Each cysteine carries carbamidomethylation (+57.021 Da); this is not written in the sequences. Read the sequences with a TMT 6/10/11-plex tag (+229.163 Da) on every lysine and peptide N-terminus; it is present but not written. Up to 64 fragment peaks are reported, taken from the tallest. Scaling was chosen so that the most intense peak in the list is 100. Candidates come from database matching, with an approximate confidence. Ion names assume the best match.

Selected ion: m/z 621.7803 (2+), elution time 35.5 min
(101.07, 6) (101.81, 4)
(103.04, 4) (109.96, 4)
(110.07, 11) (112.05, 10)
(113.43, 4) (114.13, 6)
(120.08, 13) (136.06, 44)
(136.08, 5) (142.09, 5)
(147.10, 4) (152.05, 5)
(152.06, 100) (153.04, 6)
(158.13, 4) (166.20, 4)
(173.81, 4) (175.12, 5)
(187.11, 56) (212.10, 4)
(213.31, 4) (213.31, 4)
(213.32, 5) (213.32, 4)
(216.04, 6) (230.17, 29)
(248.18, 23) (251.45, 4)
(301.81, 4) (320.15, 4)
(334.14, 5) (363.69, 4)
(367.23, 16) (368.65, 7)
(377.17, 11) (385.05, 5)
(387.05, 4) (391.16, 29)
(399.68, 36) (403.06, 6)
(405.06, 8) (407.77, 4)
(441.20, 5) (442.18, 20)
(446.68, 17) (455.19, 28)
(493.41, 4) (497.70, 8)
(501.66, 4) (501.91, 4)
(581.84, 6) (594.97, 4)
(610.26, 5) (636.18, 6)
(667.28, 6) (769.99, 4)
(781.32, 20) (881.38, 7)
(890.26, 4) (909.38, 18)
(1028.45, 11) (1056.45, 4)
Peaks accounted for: 187.11 is y2, 391.16 is b4(2+), 230.17 is cleaved tag, 455.19 is b5(2+), 781.32 is b4, 909.38 is b5, 446.68 is b5-NH3(2+), 367.23 is b1, 120.08 is immonium F, 1028.45 is a6, 110.07 is immonium H, 881.38 is a5, 216.04 is immonium Y(ph), 101.07 is immonium Q, 667.28 is b3, 610.26 is b2, 136.08 is immonium Y, 1056.45 is b6
Proposed sequence: HY(+79.97)GNQFPA (0.99)
Mods: phosphorylation on Y2
Chemical formula: C51[13C]4H77N13[15N]O17P
Theoretical neutral mass: 1241.5433 Da
Matched intensity: 40%
Bonds covered: 6 of 7
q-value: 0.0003
Source protein: Protein tweety homolog 2 (TTYH2, Q9BSA4)
Protein positions: 527-534
Species: Homo sapiens

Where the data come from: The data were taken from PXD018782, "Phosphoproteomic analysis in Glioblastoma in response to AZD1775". Sample organism: Homo sapiens. Sample details: strain: patient-derived xenograft line GBM84; material: glioblastoma xenograft tumour tissue; health: glioblastoma; method: TMT6plex labelling. Proteins were digested with trypsin. The fragments were produced by HCD.